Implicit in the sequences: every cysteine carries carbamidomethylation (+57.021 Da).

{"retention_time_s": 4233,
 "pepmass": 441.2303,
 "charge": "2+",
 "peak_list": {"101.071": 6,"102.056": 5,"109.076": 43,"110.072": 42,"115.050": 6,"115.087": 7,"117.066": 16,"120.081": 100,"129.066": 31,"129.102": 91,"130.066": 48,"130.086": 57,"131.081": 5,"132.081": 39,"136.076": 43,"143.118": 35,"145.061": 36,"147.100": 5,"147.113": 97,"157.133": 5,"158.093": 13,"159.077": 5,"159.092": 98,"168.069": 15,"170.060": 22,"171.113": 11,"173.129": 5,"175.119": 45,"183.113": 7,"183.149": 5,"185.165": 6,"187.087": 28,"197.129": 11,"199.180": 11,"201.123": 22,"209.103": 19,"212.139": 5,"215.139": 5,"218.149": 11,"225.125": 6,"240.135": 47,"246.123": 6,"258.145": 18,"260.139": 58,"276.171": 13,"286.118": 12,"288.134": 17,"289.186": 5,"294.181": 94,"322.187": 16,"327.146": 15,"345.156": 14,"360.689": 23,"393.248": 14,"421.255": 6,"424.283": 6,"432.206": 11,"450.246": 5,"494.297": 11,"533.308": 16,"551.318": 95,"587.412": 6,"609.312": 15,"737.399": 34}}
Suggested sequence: [Carbamyl]-TWGTVFK - firm
Error: +2.0 ppm
Explained intensity: 57%
Cleavages seen: 6 of 6
Protein's organism: Homo sapiens
Explained peaks: immonium F at 120.081, immonium W at 159.092, y1 at 147.113, y5 at 551.318, y2 at 294.181, y1-H2O at 129.102, y1-NH3 at 130.086, int GTV-H2O at 240.135, b1 at 145.061, y6 at 737.399, y6-NH3^2 at 360.689, int TV at 201.123, int GTV at 258.145, y5-H2O at 533.308, a1 at 117.066, int WGT-H2O at 327.146, y3 at 393.248, int WGT at 345.156, y2-H2O at 276.171, y4 at 494.297, int TV-H2O at 183.113, int GT at 159.077, int GT-CO at 131.081, int TV-CO at 173.129

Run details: Taxon: Homo sapiens. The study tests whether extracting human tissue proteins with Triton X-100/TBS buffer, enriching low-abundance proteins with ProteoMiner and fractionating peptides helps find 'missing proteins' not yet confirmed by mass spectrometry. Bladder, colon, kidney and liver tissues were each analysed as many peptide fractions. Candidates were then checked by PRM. Recorded for this sample: material: liver tissue; method: LC-MS/MS, Q Exactive HF. The protein sample was treated with trypsin for digestion. Fragment ions were generated by HCD.